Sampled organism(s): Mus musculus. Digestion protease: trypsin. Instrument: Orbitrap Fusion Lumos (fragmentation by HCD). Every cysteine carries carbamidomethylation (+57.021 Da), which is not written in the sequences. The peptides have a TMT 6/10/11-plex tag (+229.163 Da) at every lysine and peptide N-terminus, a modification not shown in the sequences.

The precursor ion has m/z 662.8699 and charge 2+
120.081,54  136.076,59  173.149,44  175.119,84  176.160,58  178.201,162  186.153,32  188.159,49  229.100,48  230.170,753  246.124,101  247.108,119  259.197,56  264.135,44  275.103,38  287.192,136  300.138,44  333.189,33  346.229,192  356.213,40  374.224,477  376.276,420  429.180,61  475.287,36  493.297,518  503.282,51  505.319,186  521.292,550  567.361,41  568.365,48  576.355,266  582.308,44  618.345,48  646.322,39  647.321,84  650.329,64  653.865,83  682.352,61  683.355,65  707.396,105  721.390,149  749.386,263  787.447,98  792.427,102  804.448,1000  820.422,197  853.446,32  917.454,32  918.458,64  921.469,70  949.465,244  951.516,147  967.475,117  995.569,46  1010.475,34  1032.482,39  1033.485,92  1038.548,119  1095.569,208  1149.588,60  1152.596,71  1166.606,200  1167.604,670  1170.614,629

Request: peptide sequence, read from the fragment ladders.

Precursor m/z = 662.8699, charge = 2+, neutral mass = 1323.725 Da.

Start at 19.018 (water plus a proton) and follow the y series from the C-terminus:
y1 376.276: +357.258 = K(+229.16)
y2 505.319: +129.043 = E
y3 576.355: +71.036 = A
y4 707.396: +131.041 = M
y5 804.448: +97.052 = P
y6 951.516: +147.068 = F
y7 1038.548: +87.032 = S
Whole peptide (MH+) minus the last y ion: 286.18 = G with the terminal +229.16

b ladder, starting at 1.007 for a proton, read from the N-terminus:
b1 287.192: +286.185 = G with the terminal +229.16
b2 374.224: +87.032 = S
b3 521.292: +147.068 = F
b4 618.345: +97.053 = P
b5 749.386: +131.041 = M
b6 820.422: +71.036 = A
b7 949.465: +129.043 = E
MH+ less water exceeds the last b ion by 357.26, corresponding to K(+229.16)

With a calculated mass of 1323.726 Da, GSFPMAEK is the matched peptide.

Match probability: 99%
Assigned peaks:
m/z 120.08: immonium F
m/z 229.10: PM internal
m/z 230.17: whole tag
m/z 259.20: a1
m/z 287.19: b1
m/z 300.14: PMA internal
m/z 346.23: a2
m/z 356.21: b2-H2O
m/z 374.22: b2
m/z 376.28: y1
m/z 429.18: PMAE internal
m/z 493.30: a3
m/z 503.28: b3-H2O
m/z 505.32: y2
m/z 521.29: b3
m/z 576.36: y3
m/z 618.35: b4
m/z 653.87: precursor-H2O^2
m/z 707.40: y4
m/z 721.39: a5
m/z 749.39: b5
m/z 792.43: a6
m/z 804.45: y5
m/z 820.42: b6
m/z 921.47: a7
m/z 949.47: b7
m/z 951.52: y6
m/z 1038.55: y7